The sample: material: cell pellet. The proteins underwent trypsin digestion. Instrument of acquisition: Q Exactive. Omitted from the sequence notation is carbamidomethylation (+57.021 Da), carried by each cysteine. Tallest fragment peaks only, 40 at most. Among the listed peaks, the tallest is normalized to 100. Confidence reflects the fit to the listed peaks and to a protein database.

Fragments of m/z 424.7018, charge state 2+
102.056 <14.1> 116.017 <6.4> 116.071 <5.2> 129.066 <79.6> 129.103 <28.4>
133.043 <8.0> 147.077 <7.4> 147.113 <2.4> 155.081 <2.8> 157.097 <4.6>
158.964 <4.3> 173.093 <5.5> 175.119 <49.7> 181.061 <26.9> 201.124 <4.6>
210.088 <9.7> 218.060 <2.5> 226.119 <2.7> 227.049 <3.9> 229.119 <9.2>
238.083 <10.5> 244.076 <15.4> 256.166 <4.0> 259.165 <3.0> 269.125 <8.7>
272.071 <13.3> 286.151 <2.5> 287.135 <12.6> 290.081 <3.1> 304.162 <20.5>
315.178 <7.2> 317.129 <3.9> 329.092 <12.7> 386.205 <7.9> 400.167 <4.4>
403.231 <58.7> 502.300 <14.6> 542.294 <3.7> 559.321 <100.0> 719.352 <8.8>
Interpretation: ECGVVER (firm, 99%)
Elemental formula: C33H57N11O13S; Monoisotopic mass: 847.3858 Da; Precursor mass error: +3.8 ppm; Cleavages seen: 6 of 6; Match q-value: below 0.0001; Measured neutral mass: 847.389 Da; Stretches of unproven order: none
Labelled peaks:
* 102.06 = a1
* 129.10 = internal GV-CO
* 133.04 = Imm-C(cam)
* 157.10 = internal GV
* 175.12 = y1
* 201.12 = internal VE-CO
* 218.06 = internal CG
* 229.12 = internal VE
* 256.17 = internal GVV
* 272.07 = b2-H2O
* 286.15 = y2-H2O
* 287.14 = y2-NH3
* 290.08 = b2
* 304.16 = y2
* 317.13 = internal CGV
* 329.09 = b3-H2O
* 386.21 = y3-NH3
* 403.23 = y3
* 502.30 = y4
* 542.29 = y5-NH3
* 559.32 = y5
* 719.35 = y6